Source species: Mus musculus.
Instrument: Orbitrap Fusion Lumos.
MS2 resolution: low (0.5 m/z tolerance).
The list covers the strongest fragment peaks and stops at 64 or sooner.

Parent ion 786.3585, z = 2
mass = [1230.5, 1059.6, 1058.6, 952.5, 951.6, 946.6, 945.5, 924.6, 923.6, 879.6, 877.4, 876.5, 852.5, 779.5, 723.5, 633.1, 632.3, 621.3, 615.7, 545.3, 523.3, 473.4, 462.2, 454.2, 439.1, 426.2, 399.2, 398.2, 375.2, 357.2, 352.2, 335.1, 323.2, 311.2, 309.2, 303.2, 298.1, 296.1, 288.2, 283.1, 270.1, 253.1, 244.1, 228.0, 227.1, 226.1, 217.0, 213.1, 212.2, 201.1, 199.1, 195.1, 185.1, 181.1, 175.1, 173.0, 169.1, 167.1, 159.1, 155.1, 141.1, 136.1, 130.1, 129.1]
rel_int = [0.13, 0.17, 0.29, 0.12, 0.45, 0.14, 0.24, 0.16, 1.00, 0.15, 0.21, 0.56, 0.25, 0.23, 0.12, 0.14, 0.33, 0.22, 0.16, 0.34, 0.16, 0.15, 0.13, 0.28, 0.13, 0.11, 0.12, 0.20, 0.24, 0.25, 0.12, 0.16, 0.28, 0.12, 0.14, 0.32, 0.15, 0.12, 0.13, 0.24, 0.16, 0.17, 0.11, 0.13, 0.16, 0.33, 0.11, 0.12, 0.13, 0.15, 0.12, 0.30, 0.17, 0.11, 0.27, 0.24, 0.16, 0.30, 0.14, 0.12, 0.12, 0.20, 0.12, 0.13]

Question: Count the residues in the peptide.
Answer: Length: 14 residues.

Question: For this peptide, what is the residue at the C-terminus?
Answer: It is arginine (R).

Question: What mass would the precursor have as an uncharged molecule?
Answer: Subtract 1.00728 from the m/z and multiply the result by 2: 1570.702 Da.

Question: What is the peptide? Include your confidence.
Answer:
1. ENGDLS(ph)PFSGISLR - 0.99

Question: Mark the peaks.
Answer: y1 = 175.1, b2-18 = 226.1, b2 = 244.1, y2-18 = 270.1, b3-18 = 283.1, y2 = 288.2, y3-18 = 357.2, y3 = 375.2, b4-18 = 398.2, y9-98(2+) = 473.4, y5 = 545.3, y6 = 632.3, y6 M+1 = 633.1, y7 = 779.5, y8 = 876.5, y8 M+1 = 877.4, y9-98 = 945.5, y9-98 M+1 = 946.6, y10-98 = 1058.6, y10-98 M+1 = 1059.6

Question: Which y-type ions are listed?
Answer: y1, y2, y3, y5, y6, y7 and y8.

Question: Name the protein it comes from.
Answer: 1-phosphatidylinositol 4,5-bisphosphate phosphodiesterase gamma-1 (Plcg1, Q62077), residues 1216 to 1229.

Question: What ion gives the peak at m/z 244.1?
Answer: m/z: 244.1 | Ion: b2 | Description: the first 2 residues (EN), charge 1+

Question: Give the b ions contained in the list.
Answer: b2.